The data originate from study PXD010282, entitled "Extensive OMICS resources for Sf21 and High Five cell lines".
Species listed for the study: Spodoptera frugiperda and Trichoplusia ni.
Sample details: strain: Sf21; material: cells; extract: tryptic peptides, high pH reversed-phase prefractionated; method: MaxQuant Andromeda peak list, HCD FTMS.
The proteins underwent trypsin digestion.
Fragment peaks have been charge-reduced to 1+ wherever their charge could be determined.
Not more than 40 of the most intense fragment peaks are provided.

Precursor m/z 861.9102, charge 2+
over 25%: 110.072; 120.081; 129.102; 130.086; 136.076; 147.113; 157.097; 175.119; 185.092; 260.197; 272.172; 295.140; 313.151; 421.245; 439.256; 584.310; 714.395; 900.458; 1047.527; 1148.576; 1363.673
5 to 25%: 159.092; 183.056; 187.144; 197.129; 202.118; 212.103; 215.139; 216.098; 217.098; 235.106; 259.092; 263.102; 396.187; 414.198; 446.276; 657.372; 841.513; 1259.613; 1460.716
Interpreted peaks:
- 147.113: y1 +K
- 260.197: y2 +L
- 446.276: y3 +W
- 657.372: y5 +PN
- 714.395: y6 +G
- 900.458: y8 +GE
- 1047.527: y9 +F
- 1148.576: y10 +T
- 1363.673: y12 +SQ
- 1460.716: y13 +P
- 263.102: b2 +FD
- 129.102: y1-H2O
- 130.086: y1-NH3
- 1259.613: y11-NH3
- 235.106: a2
- 157.097: int(PS-CO)
- 185.092: int(PS)
- 212.103: int(PN)
- 216.098: int(SQ)
- 295.140: int(PSQ-H2O)
- 313.151: int(PSQ)
- 414.198: int(PSQT)
- 120.081: F immonium
- 159.092: W immonium
Best hit: FDPSQTFGEGPNWLK (near certain)
Modified residues: none
Chemical formula: C80H111N19O24
Matched intensity: 68%
Bonds covered: 10 of 14
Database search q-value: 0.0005
Precursor neutral mass: 1721.806 Da
Residues whose order the peaks leave open: F1-D2, S4-Q5, G8-E9, P11-N12